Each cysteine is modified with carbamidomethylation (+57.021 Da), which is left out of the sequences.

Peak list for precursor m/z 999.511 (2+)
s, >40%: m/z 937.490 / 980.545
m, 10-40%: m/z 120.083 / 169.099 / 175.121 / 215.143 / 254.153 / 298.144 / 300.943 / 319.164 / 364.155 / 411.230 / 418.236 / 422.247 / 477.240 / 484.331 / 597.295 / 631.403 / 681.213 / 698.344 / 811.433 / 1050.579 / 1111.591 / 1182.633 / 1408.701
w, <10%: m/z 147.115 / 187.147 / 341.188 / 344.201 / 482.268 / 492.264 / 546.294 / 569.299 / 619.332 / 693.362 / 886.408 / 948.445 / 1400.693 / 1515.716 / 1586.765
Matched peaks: 937.490 is y_8 | 1050.579 is y_9 | 120.083 is imm(F) | 215.143 is b_2 | 319.164 is y_3 | 477.240 is b_4 | 418.236 is y_4 | 364.155 is TFD internal | 1408.701 is y_12 | 948.445 is b_8 | 619.332 is PFFQV internal | 546.294 is y_5 | 187.147 is a_2 | 693.362 is y_6 | 344.201 is b_3-H2O | 147.115 is y_1
Ranked matches:
1. ITFDLDNEIPFFQVGDK - 99%
Modified residues: none; Elemental formula: C93H136N20O29; Cleavages seen: 10 of 16

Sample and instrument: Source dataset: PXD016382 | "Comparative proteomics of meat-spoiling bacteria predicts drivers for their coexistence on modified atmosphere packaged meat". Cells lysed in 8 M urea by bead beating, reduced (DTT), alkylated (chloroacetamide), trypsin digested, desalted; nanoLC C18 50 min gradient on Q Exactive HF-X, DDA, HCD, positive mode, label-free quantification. Digestion protease: trypsin. Instrument: Q Exactive HF-X; fragmentation: HCD.